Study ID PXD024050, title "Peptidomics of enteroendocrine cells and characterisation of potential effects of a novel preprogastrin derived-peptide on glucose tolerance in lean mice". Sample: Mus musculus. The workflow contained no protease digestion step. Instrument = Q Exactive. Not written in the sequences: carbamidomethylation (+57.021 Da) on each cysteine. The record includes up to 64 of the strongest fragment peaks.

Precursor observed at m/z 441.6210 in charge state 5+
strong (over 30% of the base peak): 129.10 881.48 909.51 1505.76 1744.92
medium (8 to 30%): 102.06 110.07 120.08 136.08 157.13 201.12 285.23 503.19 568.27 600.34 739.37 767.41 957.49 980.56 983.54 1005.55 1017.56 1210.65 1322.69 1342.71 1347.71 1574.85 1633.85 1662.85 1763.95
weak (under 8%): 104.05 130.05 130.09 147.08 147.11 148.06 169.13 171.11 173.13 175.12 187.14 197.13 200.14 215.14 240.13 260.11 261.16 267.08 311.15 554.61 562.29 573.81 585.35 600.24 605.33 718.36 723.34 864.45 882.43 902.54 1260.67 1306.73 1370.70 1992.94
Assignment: MQQDPVASSHKIDAKTYRE 0.99
PTMs: none
Elemental formula: C93H150N28O32S
Error: -0.2 ppm
Share of listed intensity explained: 26%
Cleavages seen: 10 of 18
Species: Mus musculus
Precursor neutral mass: 2203.069 Da
Fragment ions:
| m/z | ion |
|---|---|
| 148.06 | y1 |
| 568.27 | y4 |
| 767.41 | y6 |
| 882.43 | y7 |
| 1260.67 | y10 |
| 1347.71 | y11 |
| 1505.76 | y13 |
| 260.11 | b2 |
| 503.19 | b4 |
| 600.24 | b5 |
| 130.05 | y1-18 |
| 102.06 | imm(E) |
| 104.05 | imm(M) |
| 110.07 | imm(H) |
| 136.08 | imm(Y) |